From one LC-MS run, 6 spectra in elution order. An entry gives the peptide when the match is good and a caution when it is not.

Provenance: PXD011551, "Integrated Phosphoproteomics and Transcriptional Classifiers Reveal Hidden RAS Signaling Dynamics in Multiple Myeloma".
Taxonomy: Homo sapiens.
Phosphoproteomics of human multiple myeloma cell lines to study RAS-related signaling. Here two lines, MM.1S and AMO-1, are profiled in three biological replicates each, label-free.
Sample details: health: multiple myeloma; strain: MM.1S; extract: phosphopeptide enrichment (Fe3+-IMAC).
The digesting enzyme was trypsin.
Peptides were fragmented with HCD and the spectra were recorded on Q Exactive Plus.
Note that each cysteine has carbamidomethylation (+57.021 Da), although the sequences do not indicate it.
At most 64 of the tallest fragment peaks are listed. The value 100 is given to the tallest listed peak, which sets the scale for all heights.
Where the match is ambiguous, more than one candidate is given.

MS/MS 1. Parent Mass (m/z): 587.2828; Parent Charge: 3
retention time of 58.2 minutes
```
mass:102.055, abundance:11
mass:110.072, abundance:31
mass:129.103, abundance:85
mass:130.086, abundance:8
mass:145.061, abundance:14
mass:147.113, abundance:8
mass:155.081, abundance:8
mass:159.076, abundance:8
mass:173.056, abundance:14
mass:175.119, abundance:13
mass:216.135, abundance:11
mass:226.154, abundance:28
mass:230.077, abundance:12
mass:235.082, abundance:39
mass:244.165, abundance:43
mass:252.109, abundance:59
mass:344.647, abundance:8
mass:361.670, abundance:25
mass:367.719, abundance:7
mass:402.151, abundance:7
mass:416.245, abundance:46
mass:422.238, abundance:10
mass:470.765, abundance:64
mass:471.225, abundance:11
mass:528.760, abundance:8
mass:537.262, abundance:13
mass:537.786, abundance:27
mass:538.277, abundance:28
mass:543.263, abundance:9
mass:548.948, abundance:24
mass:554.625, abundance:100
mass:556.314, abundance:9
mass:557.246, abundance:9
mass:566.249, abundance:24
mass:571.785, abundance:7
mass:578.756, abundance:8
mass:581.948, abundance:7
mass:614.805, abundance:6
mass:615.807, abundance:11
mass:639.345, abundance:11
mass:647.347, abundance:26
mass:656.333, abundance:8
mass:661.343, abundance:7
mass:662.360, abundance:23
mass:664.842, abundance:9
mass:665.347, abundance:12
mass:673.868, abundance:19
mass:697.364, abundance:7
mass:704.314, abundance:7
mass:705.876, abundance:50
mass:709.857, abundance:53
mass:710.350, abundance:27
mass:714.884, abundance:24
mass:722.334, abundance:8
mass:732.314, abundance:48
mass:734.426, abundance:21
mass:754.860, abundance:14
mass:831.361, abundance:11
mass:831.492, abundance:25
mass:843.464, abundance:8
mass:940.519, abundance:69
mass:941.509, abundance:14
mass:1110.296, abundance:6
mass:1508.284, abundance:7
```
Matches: {"NHSGS[Phospho]RTPPVALNSSR": "possible, 60%", "NHSGSRT[Phospho]PPVALNSSR": "unlikely, 25%"}
The site of the modification is ambiguous.
Fragment annotation for the leading candidate:
110.072,immonium H
145.061,internal SG
175.119,y1
235.082,b2-NH3
252.109,b2
361.670,b7-H3PO4 2+
422.238,y8 2+
470.765,y9 2+
554.625,prec-H3PO4 3+
557.246,b10 2+
647.347,y6
662.360,y13-H3PO4 2+
705.876,y14-H3PO4 2+
722.334,b7-H3PO4
754.860,y14 2+
843.464,y8
940.519,y9

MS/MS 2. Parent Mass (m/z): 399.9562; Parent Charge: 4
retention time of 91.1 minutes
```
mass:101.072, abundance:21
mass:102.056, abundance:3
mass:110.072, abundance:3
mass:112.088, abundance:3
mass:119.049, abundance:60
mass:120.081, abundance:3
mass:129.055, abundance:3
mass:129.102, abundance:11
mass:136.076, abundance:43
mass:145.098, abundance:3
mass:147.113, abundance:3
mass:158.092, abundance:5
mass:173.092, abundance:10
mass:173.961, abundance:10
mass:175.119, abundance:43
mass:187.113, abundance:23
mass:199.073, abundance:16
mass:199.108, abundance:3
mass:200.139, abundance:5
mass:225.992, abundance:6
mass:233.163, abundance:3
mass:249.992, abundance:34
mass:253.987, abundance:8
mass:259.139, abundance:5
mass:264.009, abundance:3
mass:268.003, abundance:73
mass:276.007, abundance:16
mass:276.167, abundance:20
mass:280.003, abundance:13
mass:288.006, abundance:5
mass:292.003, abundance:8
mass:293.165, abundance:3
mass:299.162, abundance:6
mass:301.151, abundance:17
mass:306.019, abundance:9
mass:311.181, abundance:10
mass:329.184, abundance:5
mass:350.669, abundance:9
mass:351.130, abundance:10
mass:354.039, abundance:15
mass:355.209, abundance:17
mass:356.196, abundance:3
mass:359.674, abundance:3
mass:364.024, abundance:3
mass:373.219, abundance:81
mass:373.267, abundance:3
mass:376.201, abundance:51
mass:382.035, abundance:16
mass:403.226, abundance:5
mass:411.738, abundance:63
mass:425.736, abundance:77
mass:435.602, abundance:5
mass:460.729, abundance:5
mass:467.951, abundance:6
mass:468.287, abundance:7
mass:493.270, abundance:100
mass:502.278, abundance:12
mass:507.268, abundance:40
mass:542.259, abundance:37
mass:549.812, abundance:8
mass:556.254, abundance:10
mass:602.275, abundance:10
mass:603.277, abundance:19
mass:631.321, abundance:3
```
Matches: {"ASNRRPS[Phospho]VYLPTR": "likely, 70%", "AS[Phospho]NRRPSVYLPTR": "unlikely, 30%"}
The site of the modification is ambiguous.
Fragment annotation for the leading candidate:
112.088,immonium R-NH3
136.076,immonium Y
158.092,y1-NH3
175.119,y1
187.113,y3 2+
259.139,y2-NH3
276.167,y2
293.165,b5 2+
355.209,y3-H2O
356.196,y3-NH3
373.219,y3
376.201,b7-H3PO4 2+
425.736,b8-H3PO4 2+
507.268,b9-H3PO4 2+
556.254,b9 2+

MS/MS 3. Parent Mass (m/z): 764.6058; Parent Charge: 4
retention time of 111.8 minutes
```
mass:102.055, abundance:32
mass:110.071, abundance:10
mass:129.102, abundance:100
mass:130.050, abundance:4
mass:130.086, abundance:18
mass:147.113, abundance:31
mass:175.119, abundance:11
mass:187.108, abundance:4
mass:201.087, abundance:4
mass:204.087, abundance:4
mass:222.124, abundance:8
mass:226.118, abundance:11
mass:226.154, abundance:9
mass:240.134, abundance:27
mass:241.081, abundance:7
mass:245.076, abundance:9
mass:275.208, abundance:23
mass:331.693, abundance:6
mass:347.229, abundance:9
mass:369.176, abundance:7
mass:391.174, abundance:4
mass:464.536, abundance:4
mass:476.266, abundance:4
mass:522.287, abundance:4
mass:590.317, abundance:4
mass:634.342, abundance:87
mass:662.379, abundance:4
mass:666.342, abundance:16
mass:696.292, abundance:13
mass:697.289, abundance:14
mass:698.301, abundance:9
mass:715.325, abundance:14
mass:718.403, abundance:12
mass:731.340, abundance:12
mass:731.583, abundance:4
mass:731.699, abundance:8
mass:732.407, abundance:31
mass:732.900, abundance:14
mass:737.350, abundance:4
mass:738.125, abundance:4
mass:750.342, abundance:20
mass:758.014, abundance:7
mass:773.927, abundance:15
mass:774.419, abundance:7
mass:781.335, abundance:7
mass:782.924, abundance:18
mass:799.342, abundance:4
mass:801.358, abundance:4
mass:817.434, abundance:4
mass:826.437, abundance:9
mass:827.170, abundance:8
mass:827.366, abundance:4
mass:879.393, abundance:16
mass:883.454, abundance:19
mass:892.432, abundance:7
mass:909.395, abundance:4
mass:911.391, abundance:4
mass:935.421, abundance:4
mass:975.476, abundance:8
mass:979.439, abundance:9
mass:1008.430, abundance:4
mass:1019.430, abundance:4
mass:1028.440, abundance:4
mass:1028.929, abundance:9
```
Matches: {"TTPLRRPTETNPVTSNS[Phospho]DEECNETVK": "possible, 60%", "TTPLRRPTETNPVTS[Phospho]NSDEECNETVK": "unlikely, 20%"}
The site of the modification is ambiguous.
Fragment annotation for the leading candidate:
102.055,immonium E
129.102,y1-H2O
130.086,y1-NH3
147.113,y1
245.076,internal DE
347.229,y3
476.266,y4
522.287,b14 3+
590.317,y5
634.342,b11 2+
697.289,y12-H3PO4 2+
732.407,b13 2+
750.342,y6
773.927,b14-H2O 2+
774.419,b14-NH3 2+
782.924,b14 2+
817.434,b15-H2O 2+
826.437,b15 2+
879.393,y7
883.454,b16 2+
975.476,b18-H3PO4 2+
1008.430,y8

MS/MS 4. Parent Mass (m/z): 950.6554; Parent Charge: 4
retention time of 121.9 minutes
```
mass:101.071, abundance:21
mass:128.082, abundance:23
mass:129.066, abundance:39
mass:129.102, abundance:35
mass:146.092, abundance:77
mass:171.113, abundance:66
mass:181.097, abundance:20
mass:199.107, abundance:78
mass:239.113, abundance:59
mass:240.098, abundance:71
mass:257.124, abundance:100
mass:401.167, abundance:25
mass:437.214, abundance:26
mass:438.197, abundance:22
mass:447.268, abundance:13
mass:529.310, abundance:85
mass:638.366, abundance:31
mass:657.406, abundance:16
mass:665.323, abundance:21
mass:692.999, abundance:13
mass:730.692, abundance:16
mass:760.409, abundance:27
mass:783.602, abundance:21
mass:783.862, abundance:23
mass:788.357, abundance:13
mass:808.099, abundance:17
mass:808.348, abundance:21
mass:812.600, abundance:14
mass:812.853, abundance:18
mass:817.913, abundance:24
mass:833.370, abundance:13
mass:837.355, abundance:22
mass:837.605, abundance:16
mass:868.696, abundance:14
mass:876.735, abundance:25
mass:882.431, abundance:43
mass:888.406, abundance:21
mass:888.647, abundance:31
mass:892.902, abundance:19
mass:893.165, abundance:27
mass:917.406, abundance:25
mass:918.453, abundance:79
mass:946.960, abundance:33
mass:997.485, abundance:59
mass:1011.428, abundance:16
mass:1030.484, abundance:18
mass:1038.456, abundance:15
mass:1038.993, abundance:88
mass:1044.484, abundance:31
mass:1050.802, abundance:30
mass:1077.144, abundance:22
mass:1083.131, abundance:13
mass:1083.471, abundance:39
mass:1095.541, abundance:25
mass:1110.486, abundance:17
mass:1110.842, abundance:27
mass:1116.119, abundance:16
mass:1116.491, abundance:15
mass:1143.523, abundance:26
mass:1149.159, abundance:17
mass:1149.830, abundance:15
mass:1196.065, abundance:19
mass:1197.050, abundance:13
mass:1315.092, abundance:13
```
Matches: {"QQPTPTSDS[Phospho]SSDSNLT[Phospho]TEEDEDRPEVHKPISGR": "unlikely, 10%", "QQPTPTS[Phospho]DSSSDSNLT[Phospho]TEEDEDRPEVHKPISGR": "unlikely, 10%", "QQPTPTSDSS[Phospho]SDSNLT[Phospho]TEEDEDRPEVHKPISGR": "unlikely, 10%", "QQPTPTSDSSS[Phospho]DSNLT[Phospho]TEEDEDRPEVHKPISGR": "unlikely, 10%"}
The site of the modification is ambiguous.
Fragment annotation for the leading candidate:
101.071,a1
171.113,internal PT-CO
181.097,internal PT-H2O
199.107,internal PT
239.113,b2-H2O
240.098,b2-NH3
257.124,b2
401.167,internal PTSD
437.214,b4-H2O
438.197,b4-NH3
447.268,y8 2+
529.310,y5
638.366,y11 2+
657.406,y6
665.323,y17 3+
760.409,y13 2+
817.913,y14 2+
882.431,y15 2+
946.960,y16 2+
997.485,y17 2+
1011.428,b10-H3PO4
1038.993,y18-H3PO4 2+
1095.541,y19-H3PO4 2+
1196.065,y21-H3PO4 2+

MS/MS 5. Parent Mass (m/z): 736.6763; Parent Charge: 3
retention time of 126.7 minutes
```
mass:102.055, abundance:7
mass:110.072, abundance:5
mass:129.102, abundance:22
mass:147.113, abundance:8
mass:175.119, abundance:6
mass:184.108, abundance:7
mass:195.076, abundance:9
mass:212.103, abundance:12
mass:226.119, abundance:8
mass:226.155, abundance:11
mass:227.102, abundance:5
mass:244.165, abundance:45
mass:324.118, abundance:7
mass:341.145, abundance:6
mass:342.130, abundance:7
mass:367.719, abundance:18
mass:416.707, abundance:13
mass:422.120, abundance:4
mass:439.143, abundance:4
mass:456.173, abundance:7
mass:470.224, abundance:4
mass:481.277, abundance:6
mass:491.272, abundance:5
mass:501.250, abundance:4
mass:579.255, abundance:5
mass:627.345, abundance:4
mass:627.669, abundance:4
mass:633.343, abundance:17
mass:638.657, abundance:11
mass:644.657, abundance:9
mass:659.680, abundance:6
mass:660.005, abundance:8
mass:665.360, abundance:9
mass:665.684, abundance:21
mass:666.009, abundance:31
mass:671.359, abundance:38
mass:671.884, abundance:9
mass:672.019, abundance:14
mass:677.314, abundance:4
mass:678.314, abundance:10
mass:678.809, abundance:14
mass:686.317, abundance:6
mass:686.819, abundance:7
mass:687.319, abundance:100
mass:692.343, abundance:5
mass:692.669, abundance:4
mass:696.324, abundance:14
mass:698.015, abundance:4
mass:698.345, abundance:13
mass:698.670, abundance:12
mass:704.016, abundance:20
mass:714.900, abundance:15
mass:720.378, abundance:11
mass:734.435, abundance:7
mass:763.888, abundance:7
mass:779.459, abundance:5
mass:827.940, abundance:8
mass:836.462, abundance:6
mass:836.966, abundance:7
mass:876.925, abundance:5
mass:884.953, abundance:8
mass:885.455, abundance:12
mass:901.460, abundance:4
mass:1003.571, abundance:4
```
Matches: {"NPEDKSPQLSLS[Phospho]PRPAS[Phospho]PK": "probable, 85%", "NPEDKSPQLS[Phospho]LSPRPAS[Phospho]PK": "unlikely, 10%"}
The site of the modification is ambiguous.
Elemental formula: C88H148N26O36P2
Share of listed intensity explained: 37%
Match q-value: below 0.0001
Order taken from the database: N1-P2, K5-S12, P13-R14, P15-S17
Fragment annotation for the leading candidate:
102.055,immonium E
129.102,y1-H2O
147.113,y1
184.108,a2
195.076,b2-NH3
212.103,b2
226.155,y2-H2O
244.165,y2
324.118,b3-NH3
341.145,b3
342.130,internal PED
367.719,y7-H3PO4 2+
416.707,y7 2+
439.143,b4-NH3
456.173,b4
470.224,internal PEDK
481.277,y5-H3PO4
579.255,y5
704.016,prec-H3PO4 3+
720.378,y13-H3PO4 2+
734.435,y7-H3PO4
763.888,y14-H3PO4 2+
827.940,y15-H3PO4 2+
876.925,y15 2+
885.455,y16-H3PO4 2+

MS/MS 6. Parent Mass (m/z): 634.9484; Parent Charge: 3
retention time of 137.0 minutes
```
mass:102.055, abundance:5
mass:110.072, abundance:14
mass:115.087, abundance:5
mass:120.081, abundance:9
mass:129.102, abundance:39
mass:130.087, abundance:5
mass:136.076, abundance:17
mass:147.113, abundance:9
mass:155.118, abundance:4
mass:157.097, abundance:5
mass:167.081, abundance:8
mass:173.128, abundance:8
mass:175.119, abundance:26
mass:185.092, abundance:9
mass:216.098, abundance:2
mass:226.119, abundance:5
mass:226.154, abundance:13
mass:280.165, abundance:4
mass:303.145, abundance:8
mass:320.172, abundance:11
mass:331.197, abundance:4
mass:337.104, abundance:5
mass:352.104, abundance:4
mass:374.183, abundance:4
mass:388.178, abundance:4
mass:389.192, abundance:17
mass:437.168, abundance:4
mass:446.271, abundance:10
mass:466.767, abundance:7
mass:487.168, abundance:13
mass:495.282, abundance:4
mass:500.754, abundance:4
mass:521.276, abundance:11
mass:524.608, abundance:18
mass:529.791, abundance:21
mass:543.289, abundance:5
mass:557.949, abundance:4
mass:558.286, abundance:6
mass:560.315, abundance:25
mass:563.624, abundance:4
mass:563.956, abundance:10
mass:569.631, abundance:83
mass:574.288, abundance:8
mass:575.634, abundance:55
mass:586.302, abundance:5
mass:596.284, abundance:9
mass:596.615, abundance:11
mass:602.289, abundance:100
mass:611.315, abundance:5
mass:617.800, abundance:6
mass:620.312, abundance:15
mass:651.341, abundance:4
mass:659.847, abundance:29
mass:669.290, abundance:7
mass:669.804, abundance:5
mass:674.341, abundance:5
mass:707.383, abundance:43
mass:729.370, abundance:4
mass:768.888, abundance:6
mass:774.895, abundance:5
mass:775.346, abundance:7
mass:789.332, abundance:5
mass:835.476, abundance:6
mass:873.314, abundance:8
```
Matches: {"YRS[Phospho]PYS[Phospho]GPKFNSAIR": "confident, 99%"}
Elemental formula: C79H121N23O28P2
Share of listed intensity explained: 45%
Order taken from the database: Y1-R2, P4-S6, S12-I14
Fragment annotation:
120.081,immonium F
136.076,immonium Y
175.119,y1
226.154,internal PK
303.145,b2-NH3
320.172,b2
389.192,b3-H3PO4
437.168,b7-H3PO4 2+
446.271,y4
466.767,y8 2+
487.168,b3
495.282,y9 2+
529.791,y10-H3PO4 2+
543.289,y5-NH3
560.315,y5
602.289,prec-H3PO4 3+
611.315,y11-H3PO4 2+
659.847,y12-H3PO4 2+
707.383,y6
835.476,y7